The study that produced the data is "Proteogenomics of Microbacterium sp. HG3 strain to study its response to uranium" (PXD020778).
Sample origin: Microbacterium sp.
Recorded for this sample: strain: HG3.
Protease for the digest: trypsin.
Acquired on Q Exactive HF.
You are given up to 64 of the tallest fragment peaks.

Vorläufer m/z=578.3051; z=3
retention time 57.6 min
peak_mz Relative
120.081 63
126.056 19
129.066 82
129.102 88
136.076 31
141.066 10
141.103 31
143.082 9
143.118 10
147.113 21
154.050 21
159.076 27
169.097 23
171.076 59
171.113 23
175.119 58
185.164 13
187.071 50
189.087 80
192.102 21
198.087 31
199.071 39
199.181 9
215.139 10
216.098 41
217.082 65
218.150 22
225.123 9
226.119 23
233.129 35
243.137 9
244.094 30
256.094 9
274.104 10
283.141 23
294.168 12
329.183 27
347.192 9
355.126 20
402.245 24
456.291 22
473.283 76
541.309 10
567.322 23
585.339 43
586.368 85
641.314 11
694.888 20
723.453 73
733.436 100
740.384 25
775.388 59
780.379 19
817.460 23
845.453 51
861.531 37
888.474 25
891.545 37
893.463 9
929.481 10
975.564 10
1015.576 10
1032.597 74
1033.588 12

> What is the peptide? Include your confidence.
GASEGEGLGNKFLANIR - 99%

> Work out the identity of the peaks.
175.12 (y1) | 402.25 (y3) | 473.28 (y4) | 586.37 (y5) | 733.44 (y6) | 861.53 (y7) | 1032.60 (y9) | 694.89 (y13++) | 129.07 (b2) | 216.10 (b3) | 1015.58 (y9-NH3) | 198.09 (b3-H2O) | 244.09 (GEG internal) | 256.09 (SEG-H2O internal) | 274.10 (SEG internal) | 120.08 (Imm-F)

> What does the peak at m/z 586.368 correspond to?
For m/z 586.368, the assignment is y5: the last 5 residues (LANIR), charge 1+.

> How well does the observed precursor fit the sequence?
The calculated m/z comes out at 578.3041, for an error of +1.8 ppm.

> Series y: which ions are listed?
y1, y3, y4, y5, y6, y7, y9 and y13.

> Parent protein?
Ribosome-binding ATPase YchF (ychF, A0AAD3X3V4, Microbacterium maritypicum), residues 79 to 95.